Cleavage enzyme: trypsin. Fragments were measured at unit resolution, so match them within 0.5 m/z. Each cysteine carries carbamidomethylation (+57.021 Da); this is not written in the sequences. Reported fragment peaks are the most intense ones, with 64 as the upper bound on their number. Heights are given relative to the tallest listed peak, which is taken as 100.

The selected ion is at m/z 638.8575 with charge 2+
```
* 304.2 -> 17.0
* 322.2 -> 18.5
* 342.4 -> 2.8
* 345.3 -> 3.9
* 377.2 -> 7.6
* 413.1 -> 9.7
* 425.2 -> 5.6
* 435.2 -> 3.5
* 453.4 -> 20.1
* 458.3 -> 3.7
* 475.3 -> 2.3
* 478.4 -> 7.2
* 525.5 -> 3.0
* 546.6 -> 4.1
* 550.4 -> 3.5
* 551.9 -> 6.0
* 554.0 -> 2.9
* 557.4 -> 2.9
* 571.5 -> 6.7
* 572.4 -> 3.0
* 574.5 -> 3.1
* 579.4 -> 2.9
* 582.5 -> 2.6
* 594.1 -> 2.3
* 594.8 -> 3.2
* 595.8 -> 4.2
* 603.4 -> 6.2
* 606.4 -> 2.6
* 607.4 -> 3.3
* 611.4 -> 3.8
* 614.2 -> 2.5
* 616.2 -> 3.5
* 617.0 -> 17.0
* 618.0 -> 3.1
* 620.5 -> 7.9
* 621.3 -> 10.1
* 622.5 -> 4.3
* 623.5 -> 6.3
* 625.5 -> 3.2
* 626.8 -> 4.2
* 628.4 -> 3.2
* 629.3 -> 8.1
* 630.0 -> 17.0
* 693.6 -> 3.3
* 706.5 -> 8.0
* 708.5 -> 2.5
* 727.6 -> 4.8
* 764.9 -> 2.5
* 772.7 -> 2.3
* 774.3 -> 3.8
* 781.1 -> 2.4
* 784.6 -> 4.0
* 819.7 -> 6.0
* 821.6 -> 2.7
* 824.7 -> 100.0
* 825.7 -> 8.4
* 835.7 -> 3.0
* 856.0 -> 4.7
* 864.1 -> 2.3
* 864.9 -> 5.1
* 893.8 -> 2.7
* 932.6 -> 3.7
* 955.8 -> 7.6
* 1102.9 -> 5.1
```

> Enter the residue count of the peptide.
The peptide is 12 residues long.

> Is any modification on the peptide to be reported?
The answer is yes: oxidation on M4.

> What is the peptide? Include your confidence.
ASFM(+15.99)PGVILAVR - 0.99

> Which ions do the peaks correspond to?
mz,ion
345.3,y3
413.1,y8(2+)
453.4,b4
550.4,b5
571.5,y5
572.4,y5 13C
579.4,a6
607.4,b6
630.0,prec-18(2+)
706.5,b7
727.6,y7
824.7,y8
825.7,y8 13C
932.6,b9
1102.9,b11

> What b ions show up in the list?
b4, b5, b6, b7, b9 and b11.

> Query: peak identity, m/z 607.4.
Peak at m/z 607.4, assigned b6: the first 6 residues (ASFMPG), charge 1+.